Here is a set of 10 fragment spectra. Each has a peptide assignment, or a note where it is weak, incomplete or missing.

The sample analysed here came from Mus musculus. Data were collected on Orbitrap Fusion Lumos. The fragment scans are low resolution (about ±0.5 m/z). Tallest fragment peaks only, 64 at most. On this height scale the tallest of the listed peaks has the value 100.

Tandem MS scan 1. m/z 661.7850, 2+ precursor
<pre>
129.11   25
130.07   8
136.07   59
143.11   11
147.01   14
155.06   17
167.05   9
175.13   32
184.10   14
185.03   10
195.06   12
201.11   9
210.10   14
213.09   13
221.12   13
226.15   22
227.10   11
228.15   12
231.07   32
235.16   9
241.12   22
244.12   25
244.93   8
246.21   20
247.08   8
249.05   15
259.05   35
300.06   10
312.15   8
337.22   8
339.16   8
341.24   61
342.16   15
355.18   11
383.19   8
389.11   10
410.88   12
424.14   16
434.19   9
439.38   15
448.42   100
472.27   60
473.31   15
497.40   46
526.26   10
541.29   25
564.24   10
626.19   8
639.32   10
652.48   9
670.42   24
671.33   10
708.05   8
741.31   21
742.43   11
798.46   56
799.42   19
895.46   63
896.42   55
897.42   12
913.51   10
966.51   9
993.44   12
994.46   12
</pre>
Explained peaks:
- y1 +R, 175.13
- y4 +PSL, 472.27
- y5 +S[+79.9663], 639.32
- y8 +GAE, 896.42
- y9 +P, 993.44
- y9^2, 497.40
- b2 +EE, 259.05
- y5-H3PO4, 541.29
- y6-H3PO4, 670.42
- y7-H3PO4, 741.31
- y8-H3PO4, 798.46
- y9-H3PO4, 895.46
- y10-H3PO4, 966.51
- b2-H2O, 241.12
- b3-H2O, 312.15
- a2, 231.07
- y4+i, 473.31
- y6-H3PO4+i, 671.33
- y7-H3PO4+i, 742.43
- y8-H3PO4+i, 799.42
- y8+i, 897.42
Sequences that fit: {"EEAPGAES[+79.9663]PSLR": "almost certain"}
Modified residues: phosphorylation on S8
Molecular formula: C51H84N15O24P
Monoisotopic mass: 1321.5551 Da
Order not fixed by the main ion series: G5-E7, P9-L11

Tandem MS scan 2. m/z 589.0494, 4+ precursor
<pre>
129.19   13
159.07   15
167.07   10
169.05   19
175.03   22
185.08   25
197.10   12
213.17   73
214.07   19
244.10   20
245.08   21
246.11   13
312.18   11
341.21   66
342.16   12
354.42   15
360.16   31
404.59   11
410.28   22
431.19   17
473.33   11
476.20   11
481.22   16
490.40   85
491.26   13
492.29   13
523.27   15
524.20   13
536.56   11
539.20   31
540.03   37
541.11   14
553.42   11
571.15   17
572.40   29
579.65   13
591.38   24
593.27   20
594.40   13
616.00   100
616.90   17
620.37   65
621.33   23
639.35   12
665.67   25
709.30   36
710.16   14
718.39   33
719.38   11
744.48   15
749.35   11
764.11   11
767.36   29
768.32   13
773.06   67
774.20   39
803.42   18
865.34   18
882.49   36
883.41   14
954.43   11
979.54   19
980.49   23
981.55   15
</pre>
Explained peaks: none
Sequences that fit: not identified

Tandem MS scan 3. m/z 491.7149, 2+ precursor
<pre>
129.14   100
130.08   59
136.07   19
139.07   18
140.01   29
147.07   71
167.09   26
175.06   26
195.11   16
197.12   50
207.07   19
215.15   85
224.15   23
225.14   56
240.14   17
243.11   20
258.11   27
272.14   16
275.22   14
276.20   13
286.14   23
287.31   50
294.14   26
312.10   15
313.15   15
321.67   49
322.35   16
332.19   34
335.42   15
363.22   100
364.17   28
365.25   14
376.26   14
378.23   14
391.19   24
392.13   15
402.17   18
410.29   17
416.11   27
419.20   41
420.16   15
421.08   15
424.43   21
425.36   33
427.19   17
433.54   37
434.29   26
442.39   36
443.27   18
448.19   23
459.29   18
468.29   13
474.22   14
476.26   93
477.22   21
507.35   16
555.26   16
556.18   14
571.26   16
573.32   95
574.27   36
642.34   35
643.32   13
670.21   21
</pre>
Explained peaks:
- y1 +K, 147.07
- y2 +Q, 275.22
- y3 +G, 332.19
- y4 +S, 419.20
- y5 +G, 476.26
- y6 +P, 573.32
- y6^2, 287.31
- y8^2 +LS[+79.9663], 427.19
- b2 +EL, 243.11
- y1-H2O, 129.14
- y2-NH3, 258.11
- y4-NH3, 402.17
- y6-H2O, 555.26
- y7-H3PO4, 642.34
- y7-H3PO4^2, 321.67
- b2-H2O, 225.14
- b3-H3PO4, 312.10
- a2, 215.15
- parent-H3PO4^2, 442.39
- y4+i, 420.16
- y5+i, 477.22
- y6+i, 574.27
- y7-H3PO4+i, 643.32
Sequences that fit: {"ELS[+79.9663]PGSGQK": "almost certain"}
Modified residues: phosphorylation on S3
Molecular formula: C37H64N11O18P
Monoisotopic mass: 981.4168 Da
Order not fixed by the main ion series: none

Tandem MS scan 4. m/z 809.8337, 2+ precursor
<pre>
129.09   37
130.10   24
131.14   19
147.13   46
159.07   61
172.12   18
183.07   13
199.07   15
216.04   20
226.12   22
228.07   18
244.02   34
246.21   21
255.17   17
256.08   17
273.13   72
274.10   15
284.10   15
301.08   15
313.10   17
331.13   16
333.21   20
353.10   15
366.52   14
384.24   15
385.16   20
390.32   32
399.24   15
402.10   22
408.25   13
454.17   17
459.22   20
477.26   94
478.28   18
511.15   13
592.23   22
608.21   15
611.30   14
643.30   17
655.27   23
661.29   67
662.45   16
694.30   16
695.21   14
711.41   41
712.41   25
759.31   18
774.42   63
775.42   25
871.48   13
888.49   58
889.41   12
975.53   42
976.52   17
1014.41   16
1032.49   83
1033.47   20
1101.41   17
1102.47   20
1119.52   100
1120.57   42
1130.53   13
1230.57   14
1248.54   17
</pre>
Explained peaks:
- y1 +K, 147.13
- y2 +V, 246.21
- y3 +S, 333.21
- y4 +G, 390.32
- y5 +S, 477.26
- y6 +D, 592.23
- y7 +S[+79.9663], 759.31
- y11, 1130.53
- b2 +TG, 159.07
- b3 +N, 273.13
- b4 +E, 402.10
- y1-H2O, 129.09
- y2-H2O, 228.07
- y5-H2O, 459.22
- y7-H3PO4, 661.29
- y8-H3PO4, 774.42
- y9-H3PO4, 888.49
- y10-H3PO4, 975.53
- y11-H3PO4, 1032.49
- y12-H3PO4, 1119.52
- y13-H3PO4, 1248.54
- b3-H2O, 255.17
- b3-NH3, 256.08
- b4-H2O, 384.24
- b4-NH3, 385.16
- y5+i, 478.28
- y7-H3PO4+i, 662.45
- y8-H3PO4+i, 775.42
- y9-H3PO4+i, 889.41
- y10-H3PO4+i, 976.52
- y11-H3PO4+i, 1033.47
- y12-H3PO4+i, 1120.57
Sequences that fit: {"TGNESGSNLS[+79.9663]DSGSVK": "highly likely"}
Modified residues: phosphorylation on S10
Molecular formula: C59H100N19O32P
Monoisotopic mass: 1617.6519 Da
Order not fixed by the main ion series: T1-G2, G6-L9

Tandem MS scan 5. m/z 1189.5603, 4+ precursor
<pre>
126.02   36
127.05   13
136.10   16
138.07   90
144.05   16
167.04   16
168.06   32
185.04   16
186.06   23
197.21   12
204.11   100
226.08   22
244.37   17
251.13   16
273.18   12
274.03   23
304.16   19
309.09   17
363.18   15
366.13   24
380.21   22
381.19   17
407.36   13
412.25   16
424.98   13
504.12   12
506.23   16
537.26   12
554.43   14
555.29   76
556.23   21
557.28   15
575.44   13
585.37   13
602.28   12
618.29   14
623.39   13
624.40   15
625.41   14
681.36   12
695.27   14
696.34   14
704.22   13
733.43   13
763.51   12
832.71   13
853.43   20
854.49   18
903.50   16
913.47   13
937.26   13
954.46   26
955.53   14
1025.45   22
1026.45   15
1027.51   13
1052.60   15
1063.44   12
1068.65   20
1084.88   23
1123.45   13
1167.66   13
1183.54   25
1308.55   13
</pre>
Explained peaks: none
Sequences that fit: unassigned

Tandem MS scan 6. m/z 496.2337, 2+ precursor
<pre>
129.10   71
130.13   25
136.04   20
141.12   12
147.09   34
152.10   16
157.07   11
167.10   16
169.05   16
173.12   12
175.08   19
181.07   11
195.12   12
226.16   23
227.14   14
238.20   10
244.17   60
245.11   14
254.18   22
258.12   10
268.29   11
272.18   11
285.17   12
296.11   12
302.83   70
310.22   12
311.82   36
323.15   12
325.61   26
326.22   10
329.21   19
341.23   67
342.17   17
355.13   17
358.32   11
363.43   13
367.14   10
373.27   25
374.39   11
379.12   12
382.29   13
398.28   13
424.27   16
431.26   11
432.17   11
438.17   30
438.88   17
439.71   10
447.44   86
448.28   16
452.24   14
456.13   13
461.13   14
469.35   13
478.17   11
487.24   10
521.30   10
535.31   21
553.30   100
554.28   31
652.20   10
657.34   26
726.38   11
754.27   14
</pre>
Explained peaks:
- y1 +K, 147.09
- y2 +P, 244.17
- y3 +P, 341.23
- b3 +ESR, 373.27
- y1-H2O, 129.10
- y2-H2O, 226.16
- y4-H3PO4, 424.27
- y5-H3PO4, 521.30
- b3-H2O, 355.13
- b4-H2O, 452.24
- b5-H3PO4, 553.30
- parent-H3PO4^2, 447.44
- parent-H2O^2, 487.24
- b5-H3PO4+i, 554.28
Sequences that fit: {"ESRPT[+79.9663]PPK": "almost certain"}
Modified residues: phosphorylation on T5
Molecular formula: C39H67N12O16P
Monoisotopic mass: 990.4536 Da
Order not fixed by the main ion series: E1-R3, P4-T5

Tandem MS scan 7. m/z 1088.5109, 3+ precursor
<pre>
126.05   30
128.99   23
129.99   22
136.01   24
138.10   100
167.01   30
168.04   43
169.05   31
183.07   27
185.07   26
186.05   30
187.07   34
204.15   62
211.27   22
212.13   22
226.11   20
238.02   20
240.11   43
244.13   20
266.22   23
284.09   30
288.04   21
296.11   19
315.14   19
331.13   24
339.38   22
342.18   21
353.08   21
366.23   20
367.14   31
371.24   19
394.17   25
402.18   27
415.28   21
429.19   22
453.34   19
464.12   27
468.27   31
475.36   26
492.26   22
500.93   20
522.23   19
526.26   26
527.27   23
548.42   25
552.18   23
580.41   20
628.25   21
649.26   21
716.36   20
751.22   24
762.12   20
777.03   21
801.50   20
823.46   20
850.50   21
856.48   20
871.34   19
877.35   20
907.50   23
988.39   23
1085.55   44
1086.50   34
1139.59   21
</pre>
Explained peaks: none
Sequences that fit: unknown

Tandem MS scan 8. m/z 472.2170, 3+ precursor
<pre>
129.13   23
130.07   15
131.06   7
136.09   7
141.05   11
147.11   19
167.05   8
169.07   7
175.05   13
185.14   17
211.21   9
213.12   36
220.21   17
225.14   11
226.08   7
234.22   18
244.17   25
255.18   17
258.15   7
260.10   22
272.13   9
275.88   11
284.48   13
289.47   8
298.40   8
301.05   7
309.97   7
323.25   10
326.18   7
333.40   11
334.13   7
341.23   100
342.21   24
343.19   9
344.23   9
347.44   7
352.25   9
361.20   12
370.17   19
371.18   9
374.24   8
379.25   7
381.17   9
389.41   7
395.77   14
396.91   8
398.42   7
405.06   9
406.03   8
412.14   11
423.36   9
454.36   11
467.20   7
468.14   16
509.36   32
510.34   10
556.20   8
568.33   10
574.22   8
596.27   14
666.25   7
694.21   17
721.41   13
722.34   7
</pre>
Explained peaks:
- y1 +K, 147.11
- y2 +P, 244.17
- y3 +P, 341.23
- y4 +A, 412.14
- y5 +P, 509.36
- y5^2, 255.18
- y7 +PD, 721.41
- y7^2, 361.20
- b3 +SGR, 301.05
- b4 +S[+79.9663], 468.14
- b6 +PE, 694.21
- y1-H2O, 129.13
- y3-H2O, 323.25
- b4-H3PO4, 370.17
- b5-H3PO4, 467.20
- b5-H3PO4^2, 234.22
- b6-H3PO4, 596.27
- y5+i, 510.34
- y7+i, 722.34
Sequences that fit: {"SGRS[+79.9663]PEPDPAPPK": "almost certain"}
Modified residues: phosphorylation on S4
Molecular formula: C57H92N17O23P
Monoisotopic mass: 1413.6290 Da
Order not fixed by the main ion series: S1-R3, P5-E6, P7-D8

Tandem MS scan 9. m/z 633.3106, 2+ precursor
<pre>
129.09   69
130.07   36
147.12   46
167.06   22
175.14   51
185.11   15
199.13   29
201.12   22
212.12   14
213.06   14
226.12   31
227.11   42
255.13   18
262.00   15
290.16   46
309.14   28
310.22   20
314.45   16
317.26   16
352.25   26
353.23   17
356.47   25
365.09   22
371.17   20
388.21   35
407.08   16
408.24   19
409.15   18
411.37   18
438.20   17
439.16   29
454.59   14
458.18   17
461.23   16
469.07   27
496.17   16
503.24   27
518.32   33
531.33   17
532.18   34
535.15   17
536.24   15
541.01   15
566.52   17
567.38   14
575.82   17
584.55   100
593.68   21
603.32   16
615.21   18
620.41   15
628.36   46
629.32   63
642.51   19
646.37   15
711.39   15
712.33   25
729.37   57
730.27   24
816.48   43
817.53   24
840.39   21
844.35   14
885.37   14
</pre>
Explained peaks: none
Sequences that fit: not identified

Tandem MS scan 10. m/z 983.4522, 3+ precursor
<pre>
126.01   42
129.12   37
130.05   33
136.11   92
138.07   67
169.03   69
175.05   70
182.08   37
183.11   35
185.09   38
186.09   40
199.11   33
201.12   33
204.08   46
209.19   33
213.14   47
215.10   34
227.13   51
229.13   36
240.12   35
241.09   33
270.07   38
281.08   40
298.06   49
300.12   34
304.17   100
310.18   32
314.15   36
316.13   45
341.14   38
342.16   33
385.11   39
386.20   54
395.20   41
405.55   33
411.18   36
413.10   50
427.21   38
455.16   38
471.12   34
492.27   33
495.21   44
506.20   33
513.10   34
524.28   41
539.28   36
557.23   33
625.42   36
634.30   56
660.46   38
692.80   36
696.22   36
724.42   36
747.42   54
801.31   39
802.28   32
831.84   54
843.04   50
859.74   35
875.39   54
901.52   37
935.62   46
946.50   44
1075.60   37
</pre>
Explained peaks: none
Sequences that fit: not identified